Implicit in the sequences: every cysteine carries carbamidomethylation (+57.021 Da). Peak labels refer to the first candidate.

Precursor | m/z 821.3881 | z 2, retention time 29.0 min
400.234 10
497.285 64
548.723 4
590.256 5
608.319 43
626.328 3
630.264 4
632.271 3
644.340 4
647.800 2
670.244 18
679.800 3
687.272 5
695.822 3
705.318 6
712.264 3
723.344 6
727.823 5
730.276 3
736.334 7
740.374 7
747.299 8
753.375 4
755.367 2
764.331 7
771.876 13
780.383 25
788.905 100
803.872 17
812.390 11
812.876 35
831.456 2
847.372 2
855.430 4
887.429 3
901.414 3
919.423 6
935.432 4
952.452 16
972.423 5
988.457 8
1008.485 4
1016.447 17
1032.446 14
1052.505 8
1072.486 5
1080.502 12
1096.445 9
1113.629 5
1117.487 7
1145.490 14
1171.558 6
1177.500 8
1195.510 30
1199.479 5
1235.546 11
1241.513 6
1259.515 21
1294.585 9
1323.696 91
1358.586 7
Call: no peptide assigned
Precursor neutral mass: 1640.762 Da

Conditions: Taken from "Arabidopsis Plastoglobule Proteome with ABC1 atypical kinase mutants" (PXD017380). Derived from Arabidopsis thaliana. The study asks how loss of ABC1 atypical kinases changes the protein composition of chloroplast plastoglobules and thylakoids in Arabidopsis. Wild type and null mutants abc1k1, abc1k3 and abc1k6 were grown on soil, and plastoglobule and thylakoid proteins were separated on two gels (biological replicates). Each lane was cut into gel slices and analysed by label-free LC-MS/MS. The sample: strain: Col-0; time: 2.5 weeks growth; medium: soil, 16 hour photoperiod. Digestion enzyme: trypsin. Recorded on Q Exactive.